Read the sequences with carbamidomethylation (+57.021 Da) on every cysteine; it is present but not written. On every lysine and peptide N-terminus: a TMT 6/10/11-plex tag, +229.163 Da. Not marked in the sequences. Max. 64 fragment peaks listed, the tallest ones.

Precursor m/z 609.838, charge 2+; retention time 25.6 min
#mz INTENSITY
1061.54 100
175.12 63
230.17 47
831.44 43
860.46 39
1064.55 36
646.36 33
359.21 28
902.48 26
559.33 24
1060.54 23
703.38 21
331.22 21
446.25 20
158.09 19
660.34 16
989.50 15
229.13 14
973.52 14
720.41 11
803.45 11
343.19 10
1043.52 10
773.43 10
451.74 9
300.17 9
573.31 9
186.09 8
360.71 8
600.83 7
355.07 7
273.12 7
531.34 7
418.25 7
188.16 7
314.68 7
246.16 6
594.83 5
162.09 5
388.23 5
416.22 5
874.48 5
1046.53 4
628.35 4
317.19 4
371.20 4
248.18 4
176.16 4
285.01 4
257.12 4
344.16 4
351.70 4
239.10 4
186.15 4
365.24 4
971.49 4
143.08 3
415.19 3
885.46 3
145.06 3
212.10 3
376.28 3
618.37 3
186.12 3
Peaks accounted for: 175.12 -> y1 +R, 246.16 -> y2 +A, 317.19 -> y3 +A, 388.23 -> y4 +A, 573.31 -> y6 +GQ, 660.34 -> y7 +S, 773.43 -> y8 +L, 860.46 -> y9 +S, 359.21 -> b1 +E, 446.25 -> b2 +S, 559.33 -> b3 +L, 646.36 -> b4 +S, 703.38 -> b5 +G, 831.44 -> b6 +Q, 902.48 -> b7 +A, 973.52 -> b8 +A, 158.09 -> y1-NH3, 229.13 -> y2-NH3, 300.17 -> y3-NH3, 371.20 -> y4-NH3, 628.35 -> b4-H2O, 885.46 -> b7-NH3, 331.22 -> a1, 418.25 -> a2, 531.34 -> a3, 618.37 -> a4, 803.45 -> a6, 874.48 -> a7, 600.83 -> prec-H2O++, 143.08 -> internal AA, 145.06 -> internal SG, 186.09 -> internal GQ, 257.12 -> internal GQA, 273.12 -> internal SGQ, 344.16 -> internal SGQA, 230.17 -> whole tag
Call: ESLSGQAAAR
Confidence: probable, 90%
Other candidates: SEASGLAGAAR (outside chance, 5%)
Different peptides fit this precursor.
Chemical formula: C47[13C]4H88N15[15N]O18

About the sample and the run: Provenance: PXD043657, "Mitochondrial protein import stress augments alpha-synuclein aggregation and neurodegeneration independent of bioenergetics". organism=Mus musculus. Triton X-100 insoluble spinal cord fraction, EasyPep trypsin/Lys-C digestion, TMT labelling, pooled, high-pH reversed-phase fractionation into 8 fractions, 135 min nanoLC gradient, Orbitrap Fusion Lumos, MS2 at 50k resolution. Experimental condition: material: spinal cord, Triton X-100 insoluble fraction; extract: 0.5% Triton X-100 insoluble fraction. Enzyme used for proteolysis: trypsin. Measured on Orbitrap Fusion Lumos.